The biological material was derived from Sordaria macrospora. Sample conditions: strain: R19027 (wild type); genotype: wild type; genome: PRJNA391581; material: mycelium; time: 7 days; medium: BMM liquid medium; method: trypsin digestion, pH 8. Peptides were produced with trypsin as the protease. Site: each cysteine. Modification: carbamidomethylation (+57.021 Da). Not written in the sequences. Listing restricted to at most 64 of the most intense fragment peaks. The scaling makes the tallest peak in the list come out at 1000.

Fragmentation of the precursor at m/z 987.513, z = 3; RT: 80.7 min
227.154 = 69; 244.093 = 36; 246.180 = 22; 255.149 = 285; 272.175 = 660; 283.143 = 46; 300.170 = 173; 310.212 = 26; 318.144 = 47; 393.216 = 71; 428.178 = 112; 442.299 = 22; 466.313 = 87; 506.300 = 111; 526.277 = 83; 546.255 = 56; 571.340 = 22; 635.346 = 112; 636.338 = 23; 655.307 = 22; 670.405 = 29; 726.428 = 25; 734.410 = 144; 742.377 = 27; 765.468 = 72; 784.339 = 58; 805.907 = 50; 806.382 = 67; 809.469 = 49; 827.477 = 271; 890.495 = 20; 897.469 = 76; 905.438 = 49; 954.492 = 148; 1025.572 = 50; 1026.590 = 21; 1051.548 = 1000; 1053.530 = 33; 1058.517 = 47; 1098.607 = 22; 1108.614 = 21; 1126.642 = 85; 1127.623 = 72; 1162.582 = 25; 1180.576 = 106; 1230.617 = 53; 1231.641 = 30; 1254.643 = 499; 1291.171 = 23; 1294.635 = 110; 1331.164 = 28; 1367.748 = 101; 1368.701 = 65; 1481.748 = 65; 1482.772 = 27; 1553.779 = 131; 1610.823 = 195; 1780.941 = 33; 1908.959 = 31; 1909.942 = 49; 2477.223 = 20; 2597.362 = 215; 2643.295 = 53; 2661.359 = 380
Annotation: 246.180 = y2; 393.216 = y3; 506.300 = y4; 635.346 = y5; 734.410 = y6; 897.469 = y7; 954.492 = y8; 1051.548 = y9; 526.277 = y9^2; 1180.576 = y10; 1294.635 = y11; 2661.359 = y23; 1331.164 = y23^2; 300.170 = b2; 765.468 = b6; 1126.642 = b9; 1780.941 = b15; 442.299 = y4-CH4SO; 571.340 = y5-CH4SO; 890.495 = y8-CH4SO; 1162.582 = y10-H2O; 2597.362 = y23-CH4SO; 1108.614 = b9-H2O; 272.175 = a2; 244.093 = int. NE; 310.212 = int. LPV; 318.144 = int. PGY; 428.178 = int. PTND; 466.313 = int. PVLR; 546.255 = int. PGYVE; 655.307 = int. PTNDLN; 726.428 = int. PVLRPY
Candidate: WLPVLRPYTPTNDLNEPGYVELM(ox)VK
Confidence: near certain, 99%
PTMs: oxidation on M23 | Molecular formula: C137H210N32O39S | Monoisotopic mass: 2959.5154 Da | Backbone bonds with an ion: 13 of 24 | Protein match: NADH-cytochrome b5 reductase (SMACR_03076, A0A8S8ZR34) | Protein positions: 127-151 | Species: Sordaria macrospora | Measured neutral mass: 2959.517 Da | Order not shown by the fragments: W1-L2, P3-R6, P7-T9, P10-L14, V24-K25